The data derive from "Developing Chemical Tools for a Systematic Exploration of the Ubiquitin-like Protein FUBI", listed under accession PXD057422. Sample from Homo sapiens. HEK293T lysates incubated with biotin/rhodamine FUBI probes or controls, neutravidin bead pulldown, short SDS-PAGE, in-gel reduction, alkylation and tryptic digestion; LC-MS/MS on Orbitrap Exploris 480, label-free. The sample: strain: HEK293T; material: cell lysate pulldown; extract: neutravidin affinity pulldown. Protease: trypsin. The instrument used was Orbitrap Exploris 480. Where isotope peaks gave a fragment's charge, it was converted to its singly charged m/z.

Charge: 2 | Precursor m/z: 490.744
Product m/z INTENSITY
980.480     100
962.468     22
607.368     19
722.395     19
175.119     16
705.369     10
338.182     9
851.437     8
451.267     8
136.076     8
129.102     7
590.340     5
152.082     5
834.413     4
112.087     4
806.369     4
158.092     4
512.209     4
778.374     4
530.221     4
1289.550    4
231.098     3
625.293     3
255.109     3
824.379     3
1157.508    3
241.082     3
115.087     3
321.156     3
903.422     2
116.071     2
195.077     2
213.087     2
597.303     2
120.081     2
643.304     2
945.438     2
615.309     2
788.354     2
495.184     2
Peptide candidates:
  EEDRIYR (near certain, 99%)
Molecular formula: C41H65N13O15 | Calculated mass: 979.4723 Da | Explained intensity: 79% | Bonds covered: 6 of 6 | Taxon: Homo sapiens
Explained peaks:
mz,ion
112.087,imm. R-NH3
136.076,imm. Y
158.092,y1-NH3
175.119,y1
231.098,a2
241.082,b2-H2O
321.156,y2-NH3
338.182,y2
451.267,y3
512.209,b4-H2O
530.221,b4
590.340,y4-NH3
607.368,y4
615.309,a5
625.293,b5-H2O
643.304,b5
705.369,y5-NH3
722.395,y5
778.374,a6
788.354,b6-H2O
806.369,b6
834.413,y6-NH3
851.437,y6
980.480,p